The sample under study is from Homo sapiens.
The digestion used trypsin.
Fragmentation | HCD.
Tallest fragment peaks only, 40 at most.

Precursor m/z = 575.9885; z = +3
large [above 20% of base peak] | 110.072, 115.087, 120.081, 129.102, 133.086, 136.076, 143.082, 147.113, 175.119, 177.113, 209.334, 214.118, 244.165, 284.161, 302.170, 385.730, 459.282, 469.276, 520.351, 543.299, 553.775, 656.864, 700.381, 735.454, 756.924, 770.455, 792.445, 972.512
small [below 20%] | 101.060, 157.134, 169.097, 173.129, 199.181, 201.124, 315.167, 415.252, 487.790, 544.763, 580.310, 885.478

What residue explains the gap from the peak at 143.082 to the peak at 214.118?
Observed difference: 71.036. Matching residue: alanine (A). Residue mass: 71.037.

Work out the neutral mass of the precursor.
The calculation (m/z − 1.00728) × 3 returns 1724.944 Da.

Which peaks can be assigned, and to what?
700.381 y13²⁺, 770.455 y6, 143.082 b2, 214.118 b3, 129.102 y1-H2O, 656.864 y12²⁺, 115.087 a2, 972.512 y8, 756.924 y14²⁺, 792.445 y15²⁺, 147.113 y1, 543.299 y9²⁺, 385.730 y6²⁺, 173.129 int(LS-CO), 315.167 int(LSGG), 885.478 y7, 201.124 int(LS)

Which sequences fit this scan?
* AAALSGGLLSDPELQRK - firm, 99%

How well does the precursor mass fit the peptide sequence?
The calculated m/z equals 575.9880; accordingly, the error equals +0.9 ppm.

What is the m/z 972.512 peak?
Identity of m/z 972.512: y8 - the last 8 residues (SDPELQRK), charge 1+.

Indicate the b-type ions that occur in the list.
b2 and b3.

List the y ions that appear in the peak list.
y1, y6, y7, y8, y9, y12, y13, y14 and y15.